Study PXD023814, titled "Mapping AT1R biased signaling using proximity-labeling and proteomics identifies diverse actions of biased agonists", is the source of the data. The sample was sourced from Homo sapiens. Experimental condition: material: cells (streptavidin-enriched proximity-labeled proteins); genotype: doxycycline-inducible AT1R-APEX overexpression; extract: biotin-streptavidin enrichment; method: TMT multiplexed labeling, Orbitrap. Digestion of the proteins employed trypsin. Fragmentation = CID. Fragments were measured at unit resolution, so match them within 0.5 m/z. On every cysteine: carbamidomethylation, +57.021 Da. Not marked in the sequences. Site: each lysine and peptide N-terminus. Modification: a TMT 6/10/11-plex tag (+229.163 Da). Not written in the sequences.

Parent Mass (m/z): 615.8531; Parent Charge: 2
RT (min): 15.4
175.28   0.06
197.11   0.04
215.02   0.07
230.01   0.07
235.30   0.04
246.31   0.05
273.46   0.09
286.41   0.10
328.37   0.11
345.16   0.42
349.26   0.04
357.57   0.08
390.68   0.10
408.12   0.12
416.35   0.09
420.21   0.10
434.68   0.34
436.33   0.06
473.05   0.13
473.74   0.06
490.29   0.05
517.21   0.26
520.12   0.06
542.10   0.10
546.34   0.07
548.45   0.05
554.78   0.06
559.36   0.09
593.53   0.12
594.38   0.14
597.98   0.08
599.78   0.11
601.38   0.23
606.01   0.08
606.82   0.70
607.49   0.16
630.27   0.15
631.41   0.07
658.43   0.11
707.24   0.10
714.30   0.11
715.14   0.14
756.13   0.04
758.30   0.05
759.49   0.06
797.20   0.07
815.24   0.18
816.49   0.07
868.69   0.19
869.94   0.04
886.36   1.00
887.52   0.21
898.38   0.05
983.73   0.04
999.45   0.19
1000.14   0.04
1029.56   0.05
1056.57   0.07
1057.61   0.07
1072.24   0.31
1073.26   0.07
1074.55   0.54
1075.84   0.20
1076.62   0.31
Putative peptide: DQQITALGR
Reliability: 0.99
Mods: only the fixed ones | Monoisotopic mass: 1229.6931 Da | Precursor error: -1.2 ppm | Matched intensity: 44% | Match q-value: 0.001 | Precursor neutral mass: 1229.692 Da | Stretches of unproven order: none
Ion assignments:
215.02: y(2)-NH3
345.16: y(3)
434.68: y(8)-H2O 2+
473.05: b(2)
517.21: y(5)
606.82: p-H2O 2+
630.27: y(6)
631.41: y(6) iso1
714.30: b(4)
758.30: y(7)
815.24: b(5)
886.36: y(8)
887.52: y(8) iso1
999.45: b(7)
1056.57: b(8)